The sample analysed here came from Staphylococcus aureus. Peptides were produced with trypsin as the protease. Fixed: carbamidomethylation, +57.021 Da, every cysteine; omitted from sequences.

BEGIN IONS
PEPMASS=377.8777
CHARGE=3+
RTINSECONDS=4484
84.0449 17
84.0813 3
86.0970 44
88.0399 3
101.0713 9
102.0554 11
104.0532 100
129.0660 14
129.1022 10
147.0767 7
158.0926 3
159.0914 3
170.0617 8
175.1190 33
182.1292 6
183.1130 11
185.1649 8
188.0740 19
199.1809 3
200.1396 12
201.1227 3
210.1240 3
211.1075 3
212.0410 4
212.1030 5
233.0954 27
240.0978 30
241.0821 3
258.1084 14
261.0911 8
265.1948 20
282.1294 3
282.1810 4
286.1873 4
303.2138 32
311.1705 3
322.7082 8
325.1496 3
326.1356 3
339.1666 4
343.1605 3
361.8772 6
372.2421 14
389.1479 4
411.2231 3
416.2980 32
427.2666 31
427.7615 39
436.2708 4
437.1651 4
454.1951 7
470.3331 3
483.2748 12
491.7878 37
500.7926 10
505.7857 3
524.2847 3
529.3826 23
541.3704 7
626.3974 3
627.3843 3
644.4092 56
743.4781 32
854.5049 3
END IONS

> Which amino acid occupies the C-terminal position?
Arginine [R].

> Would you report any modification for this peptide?
No reportable modification.

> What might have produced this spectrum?
MEQVDLIKR (very high)

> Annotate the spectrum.
imm. M 104.0532; y5 644.4092; imm. L/I 86.0970; y7-NH3++ 427.7615; y8-H2O++ 491.7878; y1 175.1190; y2 303.2138; y3 416.2980; y6 743.4781; y7-H2O++ 427.2666; internal-EQ-H2O 240.0978; a2 233.0954; y4 529.3826; y4++ 265.1948; imm. E-H2O 84.0449; y6++ 372.2421; internal-EQ 258.1084; y3-NH3++ 200.1396; imm. E 102.0554; y8++ 500.7926; imm. Q 101.0713; y5++ 322.7082; b2 261.0911; y7++ 436.2708; y2-NH3 286.1873; b3 389.1479; y5-NH3 627.3843; imm. D 88.0399; y7-NH3 854.5049; y5-H2O 626.3974; internal-QVD 343.1605; imm. K-NH3 84.0813; y1-NH3 158.0926